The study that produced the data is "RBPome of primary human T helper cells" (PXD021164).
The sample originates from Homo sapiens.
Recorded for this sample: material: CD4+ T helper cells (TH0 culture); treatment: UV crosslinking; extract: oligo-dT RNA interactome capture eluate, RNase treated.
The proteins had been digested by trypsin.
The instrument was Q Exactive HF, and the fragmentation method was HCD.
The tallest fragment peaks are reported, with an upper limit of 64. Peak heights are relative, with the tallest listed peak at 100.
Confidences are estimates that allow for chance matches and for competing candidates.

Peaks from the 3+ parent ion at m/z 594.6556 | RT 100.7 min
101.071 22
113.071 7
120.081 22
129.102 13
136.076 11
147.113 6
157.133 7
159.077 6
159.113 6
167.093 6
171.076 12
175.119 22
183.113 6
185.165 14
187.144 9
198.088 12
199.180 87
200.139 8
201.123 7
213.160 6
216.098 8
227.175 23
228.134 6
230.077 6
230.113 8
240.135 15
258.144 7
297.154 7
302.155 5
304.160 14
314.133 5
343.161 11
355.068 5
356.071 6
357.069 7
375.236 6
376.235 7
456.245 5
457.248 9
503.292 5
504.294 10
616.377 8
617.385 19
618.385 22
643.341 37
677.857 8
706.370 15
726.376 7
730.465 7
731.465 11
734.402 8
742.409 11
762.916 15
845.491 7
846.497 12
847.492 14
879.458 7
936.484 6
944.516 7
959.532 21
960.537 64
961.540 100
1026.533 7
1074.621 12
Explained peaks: imm(Q) (101.071) | imm(F) (120.081) | b2 (159.077) | y1 (175.119) | b3-H2O (240.135) | b3 (258.144) | y2 (304.160) | y5 (643.341) | y11^2+ (706.370) | y6 (742.409) | y12^2+ (762.916) | y7 (936.484)
Assignment: ASVITQVFH[Carbamidomethyl]VPLEER
Certainty: toss-up
Lower-ranked matches: [Carbamidomethyl]-ASVITQVFHVPLEER (long shot)
The site of the modification is ambiguous.